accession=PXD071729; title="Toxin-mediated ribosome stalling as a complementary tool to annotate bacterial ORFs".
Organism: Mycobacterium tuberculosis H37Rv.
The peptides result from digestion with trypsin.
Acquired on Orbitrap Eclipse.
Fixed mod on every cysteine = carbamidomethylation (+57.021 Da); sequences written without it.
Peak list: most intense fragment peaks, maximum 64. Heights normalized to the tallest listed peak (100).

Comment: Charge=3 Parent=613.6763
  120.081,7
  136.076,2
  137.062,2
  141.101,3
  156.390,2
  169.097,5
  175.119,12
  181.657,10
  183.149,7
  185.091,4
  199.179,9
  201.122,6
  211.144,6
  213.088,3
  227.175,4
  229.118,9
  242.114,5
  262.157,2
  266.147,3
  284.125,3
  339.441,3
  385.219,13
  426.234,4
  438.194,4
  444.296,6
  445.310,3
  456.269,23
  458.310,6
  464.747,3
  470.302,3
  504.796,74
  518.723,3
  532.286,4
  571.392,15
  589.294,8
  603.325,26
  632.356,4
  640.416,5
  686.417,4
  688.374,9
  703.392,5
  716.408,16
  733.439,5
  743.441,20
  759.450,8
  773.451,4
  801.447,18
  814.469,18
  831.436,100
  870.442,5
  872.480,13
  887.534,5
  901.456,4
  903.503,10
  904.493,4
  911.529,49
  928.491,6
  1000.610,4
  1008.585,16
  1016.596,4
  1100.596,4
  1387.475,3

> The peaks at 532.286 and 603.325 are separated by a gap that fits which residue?
Observed 71.039, residue mass 71.037, matched to alanine (A).

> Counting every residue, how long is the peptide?
It contains 17 residues.

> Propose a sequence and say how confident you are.
RIDFALDPPAGDIGLLR - 0.99

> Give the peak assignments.
mz,ion
120.081,Imm-F
141.101,int PA-CO
169.097,int PA
175.119,y1
185.091,int DP-CO
199.179,int LL-CO
201.122,int ID-CO
213.088,int DP
227.175,int LL
229.118,int ID
266.147,int PPA
385.219,b3
438.194,int PPAGD
456.269,y9(2+)
458.310,y4
464.747,b8(2+)
504.796,y10(2+)
532.286,b4
571.392,y5
603.325,b5
686.417,y6
716.408,b6
743.441,y7
814.469,y8
831.436,b7
911.529,y9
928.491,b8
1008.585,y10